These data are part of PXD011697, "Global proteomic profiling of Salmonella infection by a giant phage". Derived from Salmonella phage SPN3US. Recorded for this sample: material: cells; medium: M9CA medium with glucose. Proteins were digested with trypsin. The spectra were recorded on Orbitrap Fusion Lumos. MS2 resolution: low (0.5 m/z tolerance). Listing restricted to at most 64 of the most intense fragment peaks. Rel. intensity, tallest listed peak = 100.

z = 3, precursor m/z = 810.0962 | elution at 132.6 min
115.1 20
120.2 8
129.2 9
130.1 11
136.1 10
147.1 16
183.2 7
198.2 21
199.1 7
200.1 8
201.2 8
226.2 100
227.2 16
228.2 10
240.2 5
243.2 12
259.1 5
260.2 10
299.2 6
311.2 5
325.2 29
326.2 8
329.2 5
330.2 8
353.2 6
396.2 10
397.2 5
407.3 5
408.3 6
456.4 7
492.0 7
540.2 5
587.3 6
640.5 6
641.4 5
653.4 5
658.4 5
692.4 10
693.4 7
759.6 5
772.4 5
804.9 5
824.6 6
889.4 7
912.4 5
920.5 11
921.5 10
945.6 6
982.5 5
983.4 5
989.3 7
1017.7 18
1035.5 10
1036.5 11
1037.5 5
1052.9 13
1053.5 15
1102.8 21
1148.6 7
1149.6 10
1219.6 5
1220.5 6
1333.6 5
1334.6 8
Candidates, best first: {"PQVAGSLEEALNALDLDREFLK": 0.99}
Mods: none; Mass error: +0.9 ppm; Cleavages seen: 16 of 21; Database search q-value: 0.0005; Precursor neutral mass: 2427.267 Da; Peptide ends: one end was not made by the enzyme; Residues whose order the peaks leave open: P1-Q2, G5-S6, L16-D17, R18-E19
Annotated peaks: 147.1 is y_1; 260.2 is y_2; 407.3 is y_3; 692.4 is y_5; 920.5 is y_7; 1035.5 is y_8; 1148.6 is y_9; 1219.6 is y_10; 1333.6 is y_11; 759.6 is y_13++; 1052.9 is y_19++; 226.2 is b_2; 325.2 is b_3; 396.2 is b_4; 540.2 is b_6; 653.4 is b_7; 982.5 is b_10; 129.2 is y_1-H2O; 130.1 is y_1-NH3; 243.2 is y_2-NH3; 658.4 is y_11-H2O++; 198.2 is a_2; 120.2 is imm(F)